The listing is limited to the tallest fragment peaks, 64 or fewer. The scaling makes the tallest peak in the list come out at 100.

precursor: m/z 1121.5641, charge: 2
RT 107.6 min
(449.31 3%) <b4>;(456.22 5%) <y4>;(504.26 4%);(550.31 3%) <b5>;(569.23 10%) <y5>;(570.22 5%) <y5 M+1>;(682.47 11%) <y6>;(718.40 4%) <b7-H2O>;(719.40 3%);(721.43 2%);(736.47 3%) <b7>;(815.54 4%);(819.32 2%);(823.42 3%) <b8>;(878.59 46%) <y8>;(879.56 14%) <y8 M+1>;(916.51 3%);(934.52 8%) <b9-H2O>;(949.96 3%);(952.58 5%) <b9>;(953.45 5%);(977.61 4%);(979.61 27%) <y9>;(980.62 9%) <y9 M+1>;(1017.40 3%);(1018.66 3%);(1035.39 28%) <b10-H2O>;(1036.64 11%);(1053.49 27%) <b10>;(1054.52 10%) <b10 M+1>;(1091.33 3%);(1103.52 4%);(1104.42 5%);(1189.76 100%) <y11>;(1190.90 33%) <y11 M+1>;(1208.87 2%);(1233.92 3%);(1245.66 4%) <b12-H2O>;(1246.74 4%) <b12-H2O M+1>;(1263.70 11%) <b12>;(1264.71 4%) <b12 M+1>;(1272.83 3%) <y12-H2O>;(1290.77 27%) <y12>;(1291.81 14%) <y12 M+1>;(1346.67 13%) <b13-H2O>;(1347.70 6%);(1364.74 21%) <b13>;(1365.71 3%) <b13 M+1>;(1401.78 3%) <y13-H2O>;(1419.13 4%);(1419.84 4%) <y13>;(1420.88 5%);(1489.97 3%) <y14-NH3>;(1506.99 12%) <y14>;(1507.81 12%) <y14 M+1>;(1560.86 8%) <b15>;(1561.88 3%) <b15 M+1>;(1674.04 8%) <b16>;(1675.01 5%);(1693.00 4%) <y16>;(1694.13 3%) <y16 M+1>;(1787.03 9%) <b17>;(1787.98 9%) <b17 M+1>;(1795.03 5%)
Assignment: LGYDTGESETPITPVIIGDEK(+8.01)
Match probability: 99%
Mods: a heavy SILAC label on K21; Theoretical neutral mass: 2241.1144 Da; Intensity explained: 86%; Backbone bonds with an ion: 11 of 20; Protein's organism: Staphylococcus aureus; Order not fixed by the main ion series: L1-D4, G6-E7, P11-I12, P14-V15, G18-K21

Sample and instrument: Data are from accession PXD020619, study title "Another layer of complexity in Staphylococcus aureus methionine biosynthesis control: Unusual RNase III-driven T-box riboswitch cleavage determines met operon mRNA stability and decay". The sample was obtained from Staphylococcus aureus subsp. aureus str. Newman. The study examines how a T-box riboswitch and RNase III/RNase J-mediated RNA decay control the methionine biosynthesis operon metICFE-mdh in Staphylococcus aureus. For proteomics, bacteria grown in chemically defined medium without methionine were given methionine and sampled over time, both for label-free protein quantification and for protein half-life determination by a SILAC-style heavy/light arginine and lysine medium switch. Proteins were subjected to digestion with trypsin. The technique used to fragment the peptides was CID. MS2 resolution: low (0.5 m/z tolerance).